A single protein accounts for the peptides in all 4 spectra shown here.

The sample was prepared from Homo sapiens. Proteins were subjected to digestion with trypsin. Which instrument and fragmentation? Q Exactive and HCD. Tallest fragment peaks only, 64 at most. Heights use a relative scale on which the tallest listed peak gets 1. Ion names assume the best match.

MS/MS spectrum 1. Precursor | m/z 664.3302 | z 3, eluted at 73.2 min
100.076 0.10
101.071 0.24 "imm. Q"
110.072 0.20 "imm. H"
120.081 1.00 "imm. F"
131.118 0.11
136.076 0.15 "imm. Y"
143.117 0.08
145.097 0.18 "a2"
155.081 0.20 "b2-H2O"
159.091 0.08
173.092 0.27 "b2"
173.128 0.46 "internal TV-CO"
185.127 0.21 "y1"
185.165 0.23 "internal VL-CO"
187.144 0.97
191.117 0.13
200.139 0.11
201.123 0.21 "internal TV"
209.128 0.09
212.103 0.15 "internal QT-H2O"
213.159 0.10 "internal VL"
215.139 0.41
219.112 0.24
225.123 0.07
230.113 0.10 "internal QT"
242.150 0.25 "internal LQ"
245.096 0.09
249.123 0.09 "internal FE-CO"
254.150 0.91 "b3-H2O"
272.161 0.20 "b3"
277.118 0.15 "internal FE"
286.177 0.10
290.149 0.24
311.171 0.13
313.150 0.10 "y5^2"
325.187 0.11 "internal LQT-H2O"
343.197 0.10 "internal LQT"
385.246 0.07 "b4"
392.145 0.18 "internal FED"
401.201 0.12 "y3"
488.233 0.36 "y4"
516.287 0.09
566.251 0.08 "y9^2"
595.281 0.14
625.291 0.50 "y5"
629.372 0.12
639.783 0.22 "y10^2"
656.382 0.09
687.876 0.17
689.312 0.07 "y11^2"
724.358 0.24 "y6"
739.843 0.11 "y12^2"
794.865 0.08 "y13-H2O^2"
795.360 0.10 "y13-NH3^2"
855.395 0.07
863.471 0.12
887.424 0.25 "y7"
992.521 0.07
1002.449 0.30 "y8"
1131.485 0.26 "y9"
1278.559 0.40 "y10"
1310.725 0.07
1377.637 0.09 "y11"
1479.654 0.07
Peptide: ATVLQTVFEDYVHSSER[Label:13C(6)15N(4)]
Reliability: near certain, 99%

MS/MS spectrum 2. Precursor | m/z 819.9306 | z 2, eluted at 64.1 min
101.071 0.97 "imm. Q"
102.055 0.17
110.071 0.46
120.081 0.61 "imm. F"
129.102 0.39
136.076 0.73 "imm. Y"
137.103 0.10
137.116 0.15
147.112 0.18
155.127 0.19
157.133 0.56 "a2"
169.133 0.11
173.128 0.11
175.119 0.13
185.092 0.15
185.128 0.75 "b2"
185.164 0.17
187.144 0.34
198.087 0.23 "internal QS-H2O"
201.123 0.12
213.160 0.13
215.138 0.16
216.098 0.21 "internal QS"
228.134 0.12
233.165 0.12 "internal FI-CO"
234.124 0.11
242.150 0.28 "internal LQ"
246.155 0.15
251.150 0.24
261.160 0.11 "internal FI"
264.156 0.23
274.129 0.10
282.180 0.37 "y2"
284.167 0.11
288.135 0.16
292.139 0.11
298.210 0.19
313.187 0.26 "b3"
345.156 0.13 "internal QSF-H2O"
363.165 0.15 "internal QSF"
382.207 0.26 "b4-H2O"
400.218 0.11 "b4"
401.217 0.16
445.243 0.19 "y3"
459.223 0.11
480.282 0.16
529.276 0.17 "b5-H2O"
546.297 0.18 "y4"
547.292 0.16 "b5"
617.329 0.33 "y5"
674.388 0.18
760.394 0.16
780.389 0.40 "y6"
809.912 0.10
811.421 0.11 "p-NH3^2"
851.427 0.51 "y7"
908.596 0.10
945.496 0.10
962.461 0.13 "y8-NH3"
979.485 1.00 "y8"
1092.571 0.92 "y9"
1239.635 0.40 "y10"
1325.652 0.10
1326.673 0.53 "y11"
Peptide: ALQSFIQAYATYPR[Label:13C(6)15N(4)]
Reliability: near certain, 99%

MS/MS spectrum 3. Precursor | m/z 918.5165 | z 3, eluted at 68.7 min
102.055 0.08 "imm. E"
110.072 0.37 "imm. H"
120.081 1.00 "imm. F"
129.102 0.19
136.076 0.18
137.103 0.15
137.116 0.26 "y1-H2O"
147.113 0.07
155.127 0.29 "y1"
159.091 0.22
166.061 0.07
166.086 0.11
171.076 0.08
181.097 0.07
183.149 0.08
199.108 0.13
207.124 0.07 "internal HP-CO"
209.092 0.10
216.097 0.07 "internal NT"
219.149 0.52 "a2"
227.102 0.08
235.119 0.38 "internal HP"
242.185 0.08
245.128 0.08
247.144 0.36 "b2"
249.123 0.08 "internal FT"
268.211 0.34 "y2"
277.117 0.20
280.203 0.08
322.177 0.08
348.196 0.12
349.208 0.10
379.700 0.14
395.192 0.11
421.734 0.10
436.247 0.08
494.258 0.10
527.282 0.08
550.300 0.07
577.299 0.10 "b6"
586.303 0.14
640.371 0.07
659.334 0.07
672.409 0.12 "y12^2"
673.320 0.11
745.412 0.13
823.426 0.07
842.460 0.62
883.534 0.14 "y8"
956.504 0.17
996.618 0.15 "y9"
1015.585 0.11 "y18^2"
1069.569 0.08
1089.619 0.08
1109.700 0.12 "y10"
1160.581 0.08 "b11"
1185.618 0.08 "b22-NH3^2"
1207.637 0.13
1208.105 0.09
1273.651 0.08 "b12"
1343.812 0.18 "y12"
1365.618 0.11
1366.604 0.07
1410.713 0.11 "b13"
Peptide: VFTSAAFHELGLHPHLISTINTVLK[Label:13C(6)15N(2)]
Reliability: near certain, 99%

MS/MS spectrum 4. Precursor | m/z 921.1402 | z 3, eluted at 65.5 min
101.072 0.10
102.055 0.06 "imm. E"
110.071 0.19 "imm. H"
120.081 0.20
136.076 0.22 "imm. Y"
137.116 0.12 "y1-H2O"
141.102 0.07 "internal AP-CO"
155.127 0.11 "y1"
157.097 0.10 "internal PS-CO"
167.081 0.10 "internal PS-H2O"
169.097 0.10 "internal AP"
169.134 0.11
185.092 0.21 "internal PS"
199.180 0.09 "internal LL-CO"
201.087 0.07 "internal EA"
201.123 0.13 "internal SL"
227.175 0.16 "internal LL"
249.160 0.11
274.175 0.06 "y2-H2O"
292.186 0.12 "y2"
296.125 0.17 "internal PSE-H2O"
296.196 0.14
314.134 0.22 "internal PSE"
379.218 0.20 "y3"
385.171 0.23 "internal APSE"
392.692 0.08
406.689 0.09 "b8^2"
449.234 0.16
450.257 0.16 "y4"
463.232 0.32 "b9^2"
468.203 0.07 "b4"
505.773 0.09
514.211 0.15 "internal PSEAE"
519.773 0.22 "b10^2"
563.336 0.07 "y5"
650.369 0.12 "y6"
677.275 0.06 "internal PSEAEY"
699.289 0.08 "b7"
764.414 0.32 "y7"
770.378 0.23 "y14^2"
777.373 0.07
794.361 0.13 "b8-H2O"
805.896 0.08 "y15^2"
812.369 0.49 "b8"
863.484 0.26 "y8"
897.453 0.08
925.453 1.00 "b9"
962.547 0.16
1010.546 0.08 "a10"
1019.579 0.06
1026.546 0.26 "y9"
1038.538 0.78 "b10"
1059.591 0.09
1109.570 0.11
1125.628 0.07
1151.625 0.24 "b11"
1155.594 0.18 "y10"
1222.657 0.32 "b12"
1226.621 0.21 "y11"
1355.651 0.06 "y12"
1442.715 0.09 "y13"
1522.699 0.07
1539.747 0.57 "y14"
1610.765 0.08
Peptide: IGC[Carbamidomethyl]HGSSLLILAPSEAEYVNSLASHK[Label:13C(6)15N(2)]
Reliability: near certain, 99%

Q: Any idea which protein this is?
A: ATP-dependent DNA helicase DDX31 (DDX31, Q9H8H2).

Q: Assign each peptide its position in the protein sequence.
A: VFTSAAFHELGLHPHLISTINTVLK (226-250), IGCHGSSLLILAPSEAEYVNSLASHK (622-647), ATVLQTVFEDYVHSSER (690-706), ALQSFIQAYATYPR (714-727).

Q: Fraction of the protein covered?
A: Coverage = 82/851 residues = 10%.